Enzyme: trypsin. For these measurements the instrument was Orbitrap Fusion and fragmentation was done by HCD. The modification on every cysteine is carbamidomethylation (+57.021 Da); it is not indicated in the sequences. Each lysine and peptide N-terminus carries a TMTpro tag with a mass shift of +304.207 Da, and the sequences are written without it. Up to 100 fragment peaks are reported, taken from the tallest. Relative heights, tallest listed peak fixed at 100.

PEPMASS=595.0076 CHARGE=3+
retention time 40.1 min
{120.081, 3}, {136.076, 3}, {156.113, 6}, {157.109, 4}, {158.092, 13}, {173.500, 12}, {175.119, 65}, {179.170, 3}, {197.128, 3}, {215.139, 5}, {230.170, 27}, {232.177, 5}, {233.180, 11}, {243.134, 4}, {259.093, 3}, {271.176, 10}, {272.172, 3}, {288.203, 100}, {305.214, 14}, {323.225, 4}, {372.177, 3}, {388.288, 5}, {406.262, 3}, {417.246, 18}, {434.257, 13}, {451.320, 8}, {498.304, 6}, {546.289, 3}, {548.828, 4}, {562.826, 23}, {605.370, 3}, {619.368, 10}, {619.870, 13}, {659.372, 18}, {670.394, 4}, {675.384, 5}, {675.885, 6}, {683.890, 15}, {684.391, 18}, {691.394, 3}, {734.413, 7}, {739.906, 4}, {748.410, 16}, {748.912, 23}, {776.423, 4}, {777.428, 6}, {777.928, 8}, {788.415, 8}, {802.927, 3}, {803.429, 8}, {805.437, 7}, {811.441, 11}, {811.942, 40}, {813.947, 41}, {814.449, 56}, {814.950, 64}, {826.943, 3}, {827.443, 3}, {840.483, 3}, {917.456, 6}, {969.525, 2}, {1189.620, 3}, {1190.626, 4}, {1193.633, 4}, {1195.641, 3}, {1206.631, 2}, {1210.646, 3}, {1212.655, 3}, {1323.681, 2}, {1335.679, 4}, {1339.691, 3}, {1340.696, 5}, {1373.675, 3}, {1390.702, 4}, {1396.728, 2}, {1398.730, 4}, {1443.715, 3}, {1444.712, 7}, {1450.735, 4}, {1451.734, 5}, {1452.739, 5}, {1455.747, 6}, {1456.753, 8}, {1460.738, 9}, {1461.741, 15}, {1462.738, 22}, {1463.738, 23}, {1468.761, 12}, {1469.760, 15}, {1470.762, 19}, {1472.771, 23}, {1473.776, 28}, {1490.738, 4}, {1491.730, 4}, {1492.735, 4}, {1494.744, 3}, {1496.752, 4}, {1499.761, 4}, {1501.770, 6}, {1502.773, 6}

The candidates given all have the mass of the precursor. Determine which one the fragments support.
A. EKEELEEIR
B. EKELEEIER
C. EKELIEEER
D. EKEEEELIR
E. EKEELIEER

It is A, EKEELEEIR. Matched b and y ions: 14 for A, 10 for B, 6 for C, 10 for D and 10 for E.

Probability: 99%
Fragment annotation:
m/z 157.109: y1-H2O
m/z 158.092: y1-NH3
m/z 175.119: y1
m/z 271.176: y2-NH3
m/z 288.203: y2
m/z 305.214: cleaved tag
m/z 372.177: int. EEL
m/z 406.262: a1
m/z 417.246: y3
m/z 434.257: b1
m/z 498.304: b3^2+
m/z 546.289: y4
m/z 562.826: b4^2+
m/z 619.368: b5^2+
m/z 619.870: b5^2+ 13C
m/z 659.372: y5
m/z 675.384: y8^2+
m/z 675.885: y8^2+ 13C
m/z 683.890: b6^2+
m/z 684.391: b6^2+ 13C
m/z 691.394: int. KEE
m/z 748.410: b7^2+
m/z 748.912: b7^2+ 13C
m/z 788.415: y6
m/z 917.456: y7